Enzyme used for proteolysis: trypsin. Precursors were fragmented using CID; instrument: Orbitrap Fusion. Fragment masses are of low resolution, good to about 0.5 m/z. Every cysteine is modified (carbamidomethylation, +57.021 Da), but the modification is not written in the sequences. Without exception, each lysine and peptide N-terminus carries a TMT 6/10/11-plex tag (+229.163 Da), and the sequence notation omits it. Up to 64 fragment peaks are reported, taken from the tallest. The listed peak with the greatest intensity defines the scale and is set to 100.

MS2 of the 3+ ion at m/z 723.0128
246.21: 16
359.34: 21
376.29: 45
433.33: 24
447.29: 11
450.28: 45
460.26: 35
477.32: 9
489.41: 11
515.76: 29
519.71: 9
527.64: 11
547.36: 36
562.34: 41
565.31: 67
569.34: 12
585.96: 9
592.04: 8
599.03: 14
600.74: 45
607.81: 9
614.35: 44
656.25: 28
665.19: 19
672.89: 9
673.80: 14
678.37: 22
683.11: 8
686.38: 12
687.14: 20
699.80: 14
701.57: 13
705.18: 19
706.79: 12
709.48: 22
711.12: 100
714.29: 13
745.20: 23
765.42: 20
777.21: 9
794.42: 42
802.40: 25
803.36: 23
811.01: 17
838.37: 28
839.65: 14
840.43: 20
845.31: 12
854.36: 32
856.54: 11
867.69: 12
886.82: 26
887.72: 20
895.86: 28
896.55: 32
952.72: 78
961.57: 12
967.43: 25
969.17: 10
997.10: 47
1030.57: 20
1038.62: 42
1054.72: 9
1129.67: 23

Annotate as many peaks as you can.
  246.21 y2 +AR
  359.34 y3 +L
  460.26 y4 +T
  547.36 y5 +S
  678.37 y6 +M
  838.37 y7 +C
  967.43 y8 +E
  1038.62 y9 +A
  519.71 y9²⁺
  569.34 y10²⁺ +V
  802.40 b5
  1030.57 b7 +PM
  1129.67 b8 +V
  565.31 b8²⁺
  600.74 b9²⁺ +A
  811.01 b12²⁺ +ECM
  854.36 b13²⁺ +S
  961.57 b15²⁺ +TL
  997.10 b16²⁺ +A
  895.86 b14-H2O²⁺
  952.72 b15-H2O²⁺

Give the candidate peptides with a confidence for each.
#1 SPLCDPMVAECMSTLAR (99%)

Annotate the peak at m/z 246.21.
The peak at m/z 246.21 is assigned to y2, which represents the last 2 residues (AR), charge 1+.

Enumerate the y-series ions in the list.
y2, y3, y4, y5, y6, y7, y8, y9 and y10.

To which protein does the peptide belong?
Uncharacterized protein (PAPYR_4159, A0ABQ8UP12), residues 437 to 453.